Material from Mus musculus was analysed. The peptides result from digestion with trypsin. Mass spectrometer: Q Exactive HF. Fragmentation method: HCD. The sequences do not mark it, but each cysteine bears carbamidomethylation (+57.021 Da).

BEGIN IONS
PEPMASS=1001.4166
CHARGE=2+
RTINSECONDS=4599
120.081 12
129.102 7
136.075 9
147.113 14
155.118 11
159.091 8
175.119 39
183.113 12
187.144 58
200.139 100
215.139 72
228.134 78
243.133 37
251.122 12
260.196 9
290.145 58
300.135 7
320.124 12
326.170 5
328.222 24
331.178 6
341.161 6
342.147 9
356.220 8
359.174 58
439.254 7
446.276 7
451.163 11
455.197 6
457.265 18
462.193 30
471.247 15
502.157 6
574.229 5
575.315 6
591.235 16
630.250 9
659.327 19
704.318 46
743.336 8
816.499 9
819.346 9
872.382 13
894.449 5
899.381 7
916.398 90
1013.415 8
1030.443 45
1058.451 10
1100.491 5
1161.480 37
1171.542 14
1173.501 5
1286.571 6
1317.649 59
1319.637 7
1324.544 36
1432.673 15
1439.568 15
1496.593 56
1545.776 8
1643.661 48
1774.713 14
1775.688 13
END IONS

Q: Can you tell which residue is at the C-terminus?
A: Arginine, R.

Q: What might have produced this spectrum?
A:
* NLMFGDYMNPDLEGDDR (confidence 99%)

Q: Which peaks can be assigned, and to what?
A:
* 200.139 = a2
* 916.398 = y8
* 228.134 = b2
* 359.174 = b3
* 290.145 = y2
* 1496.593 = y13
* 1643.661 = y14
* 704.318 = y6
* 1030.443 = y9
* 175.119 = y1
* 1161.480 = y10
* 243.133 = LE internal
* 1324.544 = y11
* 462.193 = y4
* 591.235 = y5
* 1439.568 = y12
* 1774.713 = y15
* 320.124 = FGD internal
* 120.081 = imm. F
* 451.163 = MFGD internal
* 136.075 = imm. Y
* 342.147 = b3-17
* 819.346 = y7
* 1013.415 = y9-17
* 341.161 = b3-18
* 331.178 = a3
* 326.170 = PDL internal
Probable co-eluting peptide: TILELDPCEDKIEWIK (2+), giving y1 147.113, b2 215.139, y2 260.196, b3 328.222, y3 446.276, b4 457.265, y4 575.315, y6 816.499, y10 1317.649, y11 1432.673